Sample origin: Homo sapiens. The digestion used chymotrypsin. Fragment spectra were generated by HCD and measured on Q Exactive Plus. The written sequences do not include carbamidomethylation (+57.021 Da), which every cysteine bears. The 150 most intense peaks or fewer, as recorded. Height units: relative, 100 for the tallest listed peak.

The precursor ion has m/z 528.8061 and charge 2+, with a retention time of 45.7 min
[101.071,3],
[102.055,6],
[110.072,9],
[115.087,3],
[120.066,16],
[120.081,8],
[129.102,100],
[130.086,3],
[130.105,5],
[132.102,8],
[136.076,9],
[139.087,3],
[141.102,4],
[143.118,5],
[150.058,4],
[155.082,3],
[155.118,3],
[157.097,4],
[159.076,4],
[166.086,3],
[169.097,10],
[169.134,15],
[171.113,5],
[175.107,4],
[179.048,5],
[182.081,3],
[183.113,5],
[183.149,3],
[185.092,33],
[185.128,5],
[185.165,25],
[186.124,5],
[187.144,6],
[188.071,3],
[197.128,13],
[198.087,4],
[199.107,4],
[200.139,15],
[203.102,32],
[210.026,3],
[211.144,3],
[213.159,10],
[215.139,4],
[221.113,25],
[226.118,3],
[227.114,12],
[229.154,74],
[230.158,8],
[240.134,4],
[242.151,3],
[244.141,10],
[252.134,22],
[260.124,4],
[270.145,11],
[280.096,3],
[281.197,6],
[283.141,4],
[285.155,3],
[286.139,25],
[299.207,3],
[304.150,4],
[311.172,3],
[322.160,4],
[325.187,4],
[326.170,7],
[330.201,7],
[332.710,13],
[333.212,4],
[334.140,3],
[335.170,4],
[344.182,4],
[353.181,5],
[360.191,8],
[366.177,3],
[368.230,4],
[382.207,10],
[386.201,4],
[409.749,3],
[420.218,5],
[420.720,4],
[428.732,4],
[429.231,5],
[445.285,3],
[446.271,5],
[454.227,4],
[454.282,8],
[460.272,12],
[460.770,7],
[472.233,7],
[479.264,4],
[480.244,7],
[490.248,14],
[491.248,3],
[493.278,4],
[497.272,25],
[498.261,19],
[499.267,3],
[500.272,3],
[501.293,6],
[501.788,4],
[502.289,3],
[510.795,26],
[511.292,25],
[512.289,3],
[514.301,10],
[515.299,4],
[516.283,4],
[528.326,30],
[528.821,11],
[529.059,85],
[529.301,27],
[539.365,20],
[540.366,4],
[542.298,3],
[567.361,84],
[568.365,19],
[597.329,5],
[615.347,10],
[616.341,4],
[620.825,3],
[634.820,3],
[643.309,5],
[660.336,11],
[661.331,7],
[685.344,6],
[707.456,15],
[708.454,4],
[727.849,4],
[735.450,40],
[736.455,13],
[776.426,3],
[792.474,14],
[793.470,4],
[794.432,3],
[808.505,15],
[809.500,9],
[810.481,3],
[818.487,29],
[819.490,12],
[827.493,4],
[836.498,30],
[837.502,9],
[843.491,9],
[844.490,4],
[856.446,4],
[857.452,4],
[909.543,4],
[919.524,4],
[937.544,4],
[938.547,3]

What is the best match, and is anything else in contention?
SRPLLPATTT
How sure: almost certain

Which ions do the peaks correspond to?
y1	120.066
y2	221.113
y3	322.160
y5	490.248
b2	244.141
b4	454.282
b5	567.361
b6^2	332.710
b7	735.450
b7^2	368.230
b8	836.498
b9	937.544
y1-18	102.055
y2-18	203.102
y3-18	304.150
b2-17	227.114
b8-18	818.487
b8-18^2	409.749
b9-18^2	460.272
a5	539.365
a7	707.456
a8	808.505
int PAT-18	252.134
int PAT	270.145
b6^2+i	333.212
b9-18^2+i	460.770
y5+i	491.248
a5+i	540.366
b5+i	568.365
a7+i	708.454
b7+i	736.455
b8-18+i	819.490
b8+i	837.502
b9+i	938.547

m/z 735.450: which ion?
m/z 735.450 is identified as b7, representing the first 7 residues (SRPLLPA), charge 1+.

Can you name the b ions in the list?
b2, b4, b5, b6, b7, b8 and b9.

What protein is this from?
PH and SEC7 domain-containing protein 3 (PSD3, Q9NYI0), residues 916 to 925.

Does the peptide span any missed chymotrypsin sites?
Total missed: 1 (after L4).